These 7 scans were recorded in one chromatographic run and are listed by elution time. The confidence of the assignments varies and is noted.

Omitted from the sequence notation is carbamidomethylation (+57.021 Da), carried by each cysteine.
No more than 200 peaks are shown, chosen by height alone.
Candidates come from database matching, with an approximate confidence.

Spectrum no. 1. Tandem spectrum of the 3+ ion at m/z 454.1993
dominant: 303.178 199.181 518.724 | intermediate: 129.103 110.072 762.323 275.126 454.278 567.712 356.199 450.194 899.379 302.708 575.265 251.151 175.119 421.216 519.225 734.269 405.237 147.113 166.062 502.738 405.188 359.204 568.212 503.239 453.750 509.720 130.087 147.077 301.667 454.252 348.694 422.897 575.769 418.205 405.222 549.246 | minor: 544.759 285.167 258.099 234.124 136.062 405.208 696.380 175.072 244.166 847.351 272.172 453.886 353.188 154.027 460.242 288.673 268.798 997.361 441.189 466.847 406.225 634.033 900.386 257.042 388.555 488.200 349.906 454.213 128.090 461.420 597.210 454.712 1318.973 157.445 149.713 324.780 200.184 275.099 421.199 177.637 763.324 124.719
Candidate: IIHHS(ph)GSMDQR
Confidence in the match: fair, 65%
Also possible: IIHHSGS(ph)MDQR - speculative, 35%
Same sequence; the site is what is uncertain.
Source protein: 1-phosphatidylinositol 4,5-bisphosphate phosphodiesterase delta-1 (PLCD1, P51178)
Taxon: Homo sapiens
Peak labels (top candidate): y1 = 175.119, y2 = 303.178, y3 = 418.205, y4 = 549.246, y4^2 = 275.126, y8 = 997.361, y9^2 = 567.712, b4^2 = 251.151, y2-H2O = 285.167, y7-H3PO4 = 762.323, y8-H3PO4 = 899.379, y8-H3PO4^2 = 450.194, y9-H3PO4^2 = 518.724, y10-H3PO4^2 = 575.265, a2 = 199.181, imm. H = 110.072, a2 iso1 = 200.184, y9-H3PO4^2 iso1 = 519.225, y9^2 iso1 = 568.212, y10-H3PO4^2 iso1 = 575.769, y7-H3PO4 iso1 = 763.324, y8-H3PO4 iso1 = 900.386

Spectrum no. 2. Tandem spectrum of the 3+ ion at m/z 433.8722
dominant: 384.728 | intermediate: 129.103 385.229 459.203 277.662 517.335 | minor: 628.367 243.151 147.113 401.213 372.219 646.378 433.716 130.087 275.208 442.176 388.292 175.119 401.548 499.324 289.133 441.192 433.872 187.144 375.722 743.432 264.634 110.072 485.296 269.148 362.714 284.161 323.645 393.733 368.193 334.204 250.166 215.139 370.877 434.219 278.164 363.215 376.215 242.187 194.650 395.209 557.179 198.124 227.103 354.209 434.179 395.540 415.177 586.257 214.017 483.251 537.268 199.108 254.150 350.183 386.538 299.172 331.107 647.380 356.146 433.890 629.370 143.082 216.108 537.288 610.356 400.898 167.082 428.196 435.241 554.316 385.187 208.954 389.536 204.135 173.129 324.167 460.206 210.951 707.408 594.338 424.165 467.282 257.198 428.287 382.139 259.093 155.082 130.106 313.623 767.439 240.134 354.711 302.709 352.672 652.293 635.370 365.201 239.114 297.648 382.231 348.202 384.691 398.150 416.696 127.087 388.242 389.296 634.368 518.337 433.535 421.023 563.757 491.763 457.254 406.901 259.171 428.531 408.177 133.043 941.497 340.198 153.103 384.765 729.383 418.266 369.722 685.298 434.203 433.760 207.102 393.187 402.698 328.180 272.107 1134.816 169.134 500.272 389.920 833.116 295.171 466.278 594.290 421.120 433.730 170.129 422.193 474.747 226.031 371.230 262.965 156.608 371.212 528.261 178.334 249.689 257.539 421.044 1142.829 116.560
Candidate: KCS(ph)TPEEIKK
Confidence in the match: tentative, 60%
Also possible: KCST(ph)PEEIKK - tentative, 40%
Same sequence; the site is what is uncertain.
Source protein: Destrin (DSTN, P60981)
Taxon: Homo sapiens
Peak labels (top candidate): y1 = 147.113, y2 = 275.208, y3 = 388.292, y3^2 = 194.650, y4 = 517.335, y4^2 = 259.171, y5 = 646.378, y6 = 743.432, y6^2 = 372.219, y9^2 = 586.257, b2 = 289.133, b4 = 557.179, y1-H2O = 129.103, y1-NH3 = 130.087, y2-H2O = 257.198, y4-H2O = 499.324, y4-H2O^2 = 250.166, y5-H2O = 628.367, y8-H3PO4^2 = 457.254, y9-H3PO4^2 = 537.268, b2-NH3 = 272.107, b4-H3PO4 = 459.203, b6-H3PO4 = 685.298, b9-H3PO4^2 = 528.261, prec-H3PO4^3 = 401.213, prec-NH3^3 = 428.196, prec^3 = 433.872, internal PEE = 356.146, internal EIK = 371.230, internal EEIK = 500.272, imm. C(cam) = 133.043, y1-H2O iso1 = 130.106, y3 iso1 = 389.296, prec-H3PO4^3 iso1 = 401.548, prec-NH3^3 iso1 = 428.531, prec^3 iso1 = 434.203, b4-H3PO4 iso1 = 460.206, y4 iso1 = 518.337, y5-H2O iso1 = 629.370, y5 iso1 = 647.380

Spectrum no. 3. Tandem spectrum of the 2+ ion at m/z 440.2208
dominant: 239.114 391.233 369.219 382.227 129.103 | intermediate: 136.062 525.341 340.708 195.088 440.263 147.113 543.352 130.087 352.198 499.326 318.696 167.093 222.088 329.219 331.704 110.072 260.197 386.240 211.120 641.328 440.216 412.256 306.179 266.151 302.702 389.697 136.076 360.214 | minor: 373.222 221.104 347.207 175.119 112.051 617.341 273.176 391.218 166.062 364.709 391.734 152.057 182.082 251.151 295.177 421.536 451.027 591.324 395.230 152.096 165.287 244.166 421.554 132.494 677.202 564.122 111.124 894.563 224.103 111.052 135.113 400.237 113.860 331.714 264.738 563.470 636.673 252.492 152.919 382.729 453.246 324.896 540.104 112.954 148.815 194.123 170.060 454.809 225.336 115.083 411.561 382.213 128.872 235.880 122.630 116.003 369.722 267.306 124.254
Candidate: THLTS(ph)LK
Confidence in the match: firm, 98%
Mods: phosphorylation on S5
Molecular formula: C35H63N10O14P
Calculated monoisotopic mass: 878.4263 Da
Source protein: Translin (TSN, Q15631)
Taxon: Homo sapiens
Peak labels: y1 = 147.113, y2 = 260.197, y5 = 641.328, y6^2 = 389.697, b2 = 239.114, b3 = 352.198, b4 = 453.246, y1-H2O = 129.103, y1-NH3 = 130.087, y3-H3PO4 = 329.219, y5-H3PO4 = 543.352, y6-H3PO4^2 = 340.708, b2-H2O = 221.104, a2 = 211.120, prec-H3PO4^2 = 391.233, imm. H = 110.072, prec-H3PO4^2 iso1 = 391.734

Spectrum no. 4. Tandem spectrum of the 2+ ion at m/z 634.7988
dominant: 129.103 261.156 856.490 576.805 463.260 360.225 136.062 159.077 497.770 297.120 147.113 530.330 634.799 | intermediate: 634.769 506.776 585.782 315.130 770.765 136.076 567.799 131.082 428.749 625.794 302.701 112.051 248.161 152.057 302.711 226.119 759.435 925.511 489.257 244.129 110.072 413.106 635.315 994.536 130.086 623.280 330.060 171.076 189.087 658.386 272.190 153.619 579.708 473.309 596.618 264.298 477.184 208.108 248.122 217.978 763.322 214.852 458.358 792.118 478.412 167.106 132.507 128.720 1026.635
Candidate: TGSS(ph)PTQGIVNK
Confidence in the match: firm, 98%
Mods: phosphorylation on S4
Molecular formula: C49H86N15O22P
Calculated monoisotopic mass: 1267.5809 Da
Source protein: C-Jun-amino-terminal kinase-interacting protein 3 (MAPK8IP3, Q9UPT6)
Taxon: Homo sapiens
Peak labels: y1 = 147.113, y2 = 261.156, y3 = 360.225, y4 = 473.309, y5 = 530.330, y6 = 658.386, y7 = 759.435, y8 = 856.490, y8^2 = 428.749, b2 = 159.077, b4 = 413.106, y1-H2O = 129.103, y1-NH3 = 130.086, y2-NH3 = 244.129, y9-H3PO4 = 925.511, y9-H3PO4^2 = 463.260, y10-H3PO4^2 = 506.776, b4-H3PO4 = 315.130, a2 = 131.082, prec-H2O^2 = 625.794, prec^2 = 634.799

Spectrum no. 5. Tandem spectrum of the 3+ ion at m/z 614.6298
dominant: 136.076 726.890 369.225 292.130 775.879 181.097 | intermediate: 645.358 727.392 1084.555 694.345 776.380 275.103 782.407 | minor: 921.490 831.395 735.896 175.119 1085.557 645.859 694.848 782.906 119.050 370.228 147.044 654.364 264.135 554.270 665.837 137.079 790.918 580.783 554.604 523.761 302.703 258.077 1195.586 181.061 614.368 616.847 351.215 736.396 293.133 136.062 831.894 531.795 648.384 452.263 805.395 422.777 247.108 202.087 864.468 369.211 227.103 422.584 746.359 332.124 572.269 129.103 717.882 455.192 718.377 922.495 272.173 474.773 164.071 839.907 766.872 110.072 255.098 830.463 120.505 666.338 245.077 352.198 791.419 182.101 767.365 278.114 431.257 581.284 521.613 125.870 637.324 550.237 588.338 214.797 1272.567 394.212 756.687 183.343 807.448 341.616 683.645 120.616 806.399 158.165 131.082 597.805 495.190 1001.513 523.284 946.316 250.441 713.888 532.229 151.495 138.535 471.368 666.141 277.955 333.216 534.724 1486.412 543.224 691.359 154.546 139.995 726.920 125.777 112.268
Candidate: YQYGGLNSGRPVT(ph)PPR
Confidence in the match: firm, 99%
Mods: phosphorylation on T13
Molecular formula: C78H121N24O26P
Calculated monoisotopic mass: 1840.8621 Da
Source protein: Serine/threonine-protein phosphatase PP1-beta catalytic subunit (PPP1CB, P62140)
Taxon: Homo sapiens
Peak labels: y1 = 175.119, y2 = 272.173, y3 = 369.225, y4 = 550.237, y6 = 746.359, y9^2 = 523.761, y10^2 = 580.783, y11^2 = 637.324, y12^2 = 665.837, y13^2 = 694.345, y14^2 = 775.879, y15^2 = 839.907, b2 = 292.130, b3 = 455.192, y3-H2O = 351.215, y3-NH3 = 352.198, y4-H3PO4 = 452.263, y4-H2O = 532.229, y6-H3PO4 = 648.384, y8-H3PO4^2 = 431.257, y9-H3PO4^2 = 474.773, y10-H3PO4^2 = 531.795, y10-NH3^2 = 572.269, y11-H3PO4^2 = 588.338, y12-H3PO4^2 = 616.847, y13-H3PO4^2 = 645.358, y14-H3PO4^2 = 726.890, y14-H2O^2 = 766.872, y15-H3PO4^2 = 790.918, y15-NH3^2 = 831.395, b2-NH3 = 275.103, b4-NH3 = 495.190, a2 = 264.135, internal YGG = 278.114, imm. Y = 136.076, imm. Y iso1 = 137.079, b2 iso1 = 293.133, y3 iso1 = 370.228, y10^2 iso1 = 581.284, y13-H3PO4^2 iso1 = 645.859, y12^2 iso1 = 666.338, y13^2 iso1 = 694.848, y14-H3PO4^2 iso1 = 727.392, y14^2 iso1 = 776.380, y15-H3PO4^2 iso1 = 791.419, y15-NH3^2 iso1 = 831.894

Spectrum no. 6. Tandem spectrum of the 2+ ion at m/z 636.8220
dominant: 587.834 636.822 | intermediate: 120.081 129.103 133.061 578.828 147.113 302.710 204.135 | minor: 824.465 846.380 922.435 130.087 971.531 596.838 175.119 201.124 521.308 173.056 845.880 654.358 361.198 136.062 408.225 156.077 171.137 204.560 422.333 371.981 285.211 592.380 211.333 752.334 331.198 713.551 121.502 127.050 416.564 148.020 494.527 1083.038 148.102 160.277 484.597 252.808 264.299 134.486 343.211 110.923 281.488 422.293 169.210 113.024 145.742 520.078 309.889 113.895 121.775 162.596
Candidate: RVSLS(ph)EIGFGK
Confidence in the match: good, 90%
Also possible: RVS(ph)LSEIGFGK - speculative, 5%
Same sequence; the site is what is uncertain.
Mods: phosphorylation on S5
Molecular formula: C53H90N15O19P
Calculated monoisotopic mass: 1271.6275 Da
Source protein: Cyclin-dependent kinase 16 (CDK16, Q00536)
Taxon: Homo sapiens
Peak labels (top candidate): y1 = 147.113, y2 = 204.135, y4 = 408.225, y5 = 521.308, b3 = 343.211, b6 = 752.334, b8 = 922.435, y1-H2O = 129.103, y1-NH3 = 130.087, b6-H3PO4 = 654.358, b8-H3PO4 = 824.465, b9-H3PO4 = 971.531, prec-H3PO4^2 = 587.834, prec^2 = 636.822, internal SL = 201.124, imm. F = 120.081

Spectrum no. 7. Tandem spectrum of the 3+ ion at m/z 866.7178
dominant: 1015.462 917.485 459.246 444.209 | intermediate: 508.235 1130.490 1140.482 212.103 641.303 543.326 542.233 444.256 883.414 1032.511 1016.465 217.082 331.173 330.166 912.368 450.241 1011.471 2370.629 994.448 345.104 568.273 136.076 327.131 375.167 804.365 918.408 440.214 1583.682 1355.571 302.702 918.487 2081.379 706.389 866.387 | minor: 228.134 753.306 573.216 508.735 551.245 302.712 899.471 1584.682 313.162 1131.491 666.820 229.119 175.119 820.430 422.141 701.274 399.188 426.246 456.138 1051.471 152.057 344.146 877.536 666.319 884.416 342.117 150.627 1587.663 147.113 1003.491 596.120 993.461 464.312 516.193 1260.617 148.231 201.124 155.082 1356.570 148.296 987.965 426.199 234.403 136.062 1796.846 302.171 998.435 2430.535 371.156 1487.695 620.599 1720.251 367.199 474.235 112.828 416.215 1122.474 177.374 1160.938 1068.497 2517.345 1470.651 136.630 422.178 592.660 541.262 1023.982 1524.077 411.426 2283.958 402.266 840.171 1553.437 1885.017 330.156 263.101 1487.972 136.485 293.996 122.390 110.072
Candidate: TDLNPDNLQGGDDLDPNYVLSS(ph)R
Confidence in the match: good, 90%
Also possible: TDLNPDNLQGGDDLDPNYVLS(ph)SR - speculative, 5%
Same sequence; the site is what is uncertain.
Mods: phosphorylation on S22
Molecular formula: C105H165N30O45P
Calculated monoisotopic mass: 2597.1283 Da
Source protein: Creatine kinase B-type (CKB, P12277)
Taxon: Homo sapiens
Peak labels (top candidate): y1 = 175.119, y2 = 342.117, y4 = 542.233, y5 = 641.303, y6 = 804.365, y7 = 918.408, y8 = 1015.462, y8^2 = 508.235, y9 = 1130.490, y14 = 1587.663, b2 = 217.082, b3 = 330.166, b4 = 444.209, b5 = 541.262, b8 = 883.414, b9 = 1011.471, b10 = 1068.497, b13 = 1355.571, b15 = 1583.682, y3-H3PO4 = 331.173, y4-H3PO4 = 444.256, y5-H3PO4 = 543.326, y6-H3PO4 = 706.389, y7-H3PO4 = 820.430, y8-H3PO4 = 917.485, y8-NH3 = 998.435, y8-H3PO4^2 = 459.246, y9-H3PO4 = 1032.511, y11-H3PO4 = 1260.617, b4-H2O = 426.199, b7-NH3 = 753.306, b9-H2O = 993.461, b9-NH3 = 994.448, b10-NH3 = 1051.471, a3 = 302.171, a4 = 416.215, internal LS = 201.124, internal NP = 212.103, internal LN = 228.134, internal DL = 229.119, internal NPD = 327.131, internal DDL = 344.146, internal GGDD = 345.104, internal PNY = 375.167, internal DLNP = 440.214, internal PNYV = 474.235, internal PDNLQ = 568.273, imm. Y = 136.076, y8^2 iso1 = 508.735, b8 iso1 = 884.416, y8-H3PO4 iso1 = 918.487, y8 iso1 = 1016.465, y9 iso1 = 1131.491, b13 iso1 = 1356.570, b15 iso1 = 1584.682

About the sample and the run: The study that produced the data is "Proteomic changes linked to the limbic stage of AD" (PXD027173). organism=Homo sapiens. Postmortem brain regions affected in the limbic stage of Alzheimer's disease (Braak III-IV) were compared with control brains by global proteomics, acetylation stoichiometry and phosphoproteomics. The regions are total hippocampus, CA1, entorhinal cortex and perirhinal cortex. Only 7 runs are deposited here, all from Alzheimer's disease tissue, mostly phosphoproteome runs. Sample conditions: material: brain tissue, hippocampal formation; clinical group: Alzheimer's disease (Braak stage III-IV); extract: Fe(III)-IMAC phosphopeptide enrichment. Proteins were digested with trypsin. MS/MS on Q Exactive HF, fragmentation by HCD.